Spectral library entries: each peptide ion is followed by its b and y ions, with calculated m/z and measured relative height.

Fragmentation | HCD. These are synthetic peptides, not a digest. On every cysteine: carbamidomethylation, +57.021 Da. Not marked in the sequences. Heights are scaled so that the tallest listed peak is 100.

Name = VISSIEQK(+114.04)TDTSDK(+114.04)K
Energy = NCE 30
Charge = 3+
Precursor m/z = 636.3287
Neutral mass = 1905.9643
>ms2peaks
147.113   4 = y1
213.160   24 = b2
300.192   3 = b3
387.224   2 = b4
389.251   20 = y2
504.278   4 = y3
575.789   4 = y8^2
591.310   9 = y4
639.818   7 = y9^2
692.357   14 = y5
704.339   13 = y10^2
760.881   11 = y11^2
804.397   13 = y12^2
807.384   14 = y6
847.913   100 = y13^2
904.455   12 = y14^2
908.432   29 = y7
1150.570   11 = y8
1278.628   5 = y9
1407.671   3 = y10

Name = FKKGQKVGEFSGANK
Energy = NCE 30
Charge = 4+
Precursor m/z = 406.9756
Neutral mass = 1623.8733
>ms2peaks
147.113   16 = y1
166.600   2 = y3^2
195.111   5 = y4^2
231.147   4 = b4^2
238.627   13 = y5^2
261.156   33 = y2
276.171   13 = b2
291.848   1 = b8^3
312.161   2 = y6^2
332.193   20 = y3
334.863   3 = b9^3
359.224   4 = b6^2
383.885   7 = b10^3
389.214   100 = y4
408.758   4 = b7^2
412.896   5 = b11^3
431.903   1 = b12^3
437.269   6 = b8^2
450.577   2 = y13^3
476.246   73 = y5
493.276   9 = y14^3
501.790   28 = b9^2
575.324   11 = b10^2
589.346   3 = b5
611.315   1 = y12^2
618.840   1 = b11^2
623.315   5 = y6
647.351   3 = b12^2
682.870   2 = b13^2
717.441   2 = b6
809.379   1 = y8
816.509   2 = b7
1002.573   1 = b9

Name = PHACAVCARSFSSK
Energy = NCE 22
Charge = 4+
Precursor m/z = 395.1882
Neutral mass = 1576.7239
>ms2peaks
147.113   2 = y1
233.597   5 = b4^2
234.145   1 = y2
235.119   5 = b2
269.116   5 = b5^2
306.156   1 = b3
314.820   4 = y8^3
318.650   1 = b6^2
321.177   1 = y3
347.843   3 = y9^3
391.711   9 = y7^2
466.187   11 = b4
471.727   100 = y8^2
521.261   26 = y9^2
537.224   30 = b5
556.779   10 = y10^2
636.292   3 = b6

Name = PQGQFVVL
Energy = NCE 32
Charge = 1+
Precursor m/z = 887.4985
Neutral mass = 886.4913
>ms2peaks
226.119   66 = b2
283.140   41 = b3
411.199   100 = b4
558.267   84 = b5
657.336   91 = b6
756.404   31 = b7

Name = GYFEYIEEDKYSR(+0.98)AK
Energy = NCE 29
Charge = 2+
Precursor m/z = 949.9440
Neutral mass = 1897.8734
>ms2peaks
147.113   21 = y1
218.150   100 = y2
221.092   52 = b2
368.160   85 = b3
375.235   9 = y3
462.267   21 = y4
497.203   79 = b4
563.772   3 = y9^2
625.330   21 = y5
660.266   54 = b5
701.846   26 = y11^2
753.425   26 = y6
766.367   21 = y12^2
773.350   26 = b6
839.902   18 = y13^2
868.452   21 = y7
902.393   10 = b7
997.495   27 = y8
1031.436   7 = b8
1126.537   66 = y9
1146.463   3 = b9
1239.622   44 = y10
1402.685   18 = y11
1437.621   9 = b11
1524.653   6 = b12
1531.728   7 = y12

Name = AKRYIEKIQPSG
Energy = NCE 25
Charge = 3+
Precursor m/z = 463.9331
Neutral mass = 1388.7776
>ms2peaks
163.071   12 = y2
260.124   60 = y3
316.698   9 = b5^2
381.219   7 = b6^2
445.266   11 = b7^2
501.808   14 = b8^2
565.838   100 = b9^2
595.830   15 = y10^2
614.364   18 = b10^2
629.362   7 = y6
632.388   3 = b5
657.880   19 = b11^2
659.878   9 = y11^2
758.404   11 = y7
761.430   8 = b6
889.525   2 = b7